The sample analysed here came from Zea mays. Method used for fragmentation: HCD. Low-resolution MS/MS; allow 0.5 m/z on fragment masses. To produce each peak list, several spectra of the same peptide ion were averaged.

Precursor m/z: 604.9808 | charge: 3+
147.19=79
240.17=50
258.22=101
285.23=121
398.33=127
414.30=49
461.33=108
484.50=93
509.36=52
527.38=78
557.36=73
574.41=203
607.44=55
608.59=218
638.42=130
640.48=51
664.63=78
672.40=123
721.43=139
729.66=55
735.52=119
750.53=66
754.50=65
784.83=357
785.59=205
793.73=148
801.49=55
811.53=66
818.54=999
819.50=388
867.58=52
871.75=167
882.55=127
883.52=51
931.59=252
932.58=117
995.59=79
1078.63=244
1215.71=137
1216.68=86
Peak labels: y7 = 818.54, y7 iso1 = 819.50, y13-H2O++ or y13-NH3++ = 784.83, y8 = 931.59, y9 = 1078.63, y10++ = 608.59, y5 = 574.41, y15++ = 871.75, y13++ = 793.73, y6 = 721.43, y10 = 1215.71, b8 = 882.55, b7 = 735.52, y8 iso1 = 932.58, y10 iso1 = 1216.68, b9 = 995.59, y1 = 147.19, y5-NH3 = 557.36, y12++ = 729.66, y7-NH3 = 801.49, b8 iso1 = 883.52
Possible identities:
- AGVQEIHFLPFNPTDK (high)
Modifications: none | Chemical formula: C84H125N21O24 | Calculated mass: 1811.9206 Da | Intensity explained: 71% | Residues the ladder does not order: G2-V3, E5-I6, N12-D15